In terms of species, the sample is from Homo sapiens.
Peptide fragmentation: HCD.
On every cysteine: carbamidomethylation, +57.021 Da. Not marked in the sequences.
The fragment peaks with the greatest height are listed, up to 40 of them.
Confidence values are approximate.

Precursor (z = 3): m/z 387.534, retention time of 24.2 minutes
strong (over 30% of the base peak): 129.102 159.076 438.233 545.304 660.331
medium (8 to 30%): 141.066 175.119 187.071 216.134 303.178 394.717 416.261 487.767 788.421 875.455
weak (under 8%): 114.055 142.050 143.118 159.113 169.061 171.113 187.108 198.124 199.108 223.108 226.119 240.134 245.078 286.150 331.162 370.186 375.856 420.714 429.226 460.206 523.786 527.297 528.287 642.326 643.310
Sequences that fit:
* DAVSKDELQR: secure, 99%
PTMs: none
Formula: C47H81N15O19
Monoisotopic mass: 1159.5833 Da
Share of listed intensity explained: 83%
Taxon: Homo sapiens
Order not shown by the fragments: D1-A2
Matched peaks: 143.118 = AV-CO internal, 159.076 = a2, 159.113 = VS-CO internal, 169.061 = b2-H2O, 171.113 = AV internal, 175.119 = y1, 187.071 = b2, 187.108 = VS internal, 198.124 = SK-H2O internal, 216.134 = SK internal, 245.078 = DE internal, 286.150 = y2-NH3, 303.178 = y2, 331.162 = SKD internal, 394.717 = y6++, 416.261 = y3, 429.226 = y7-H2O++, 438.233 = y7++, 460.206 = SKDE internal, 487.767 = y8++, 527.297 = y4-H2O, 545.304 = y4, 642.326 = y5-H2O, 643.310 = y5-NH3, 660.331 = y5, 788.421 = y6, 875.455 = y7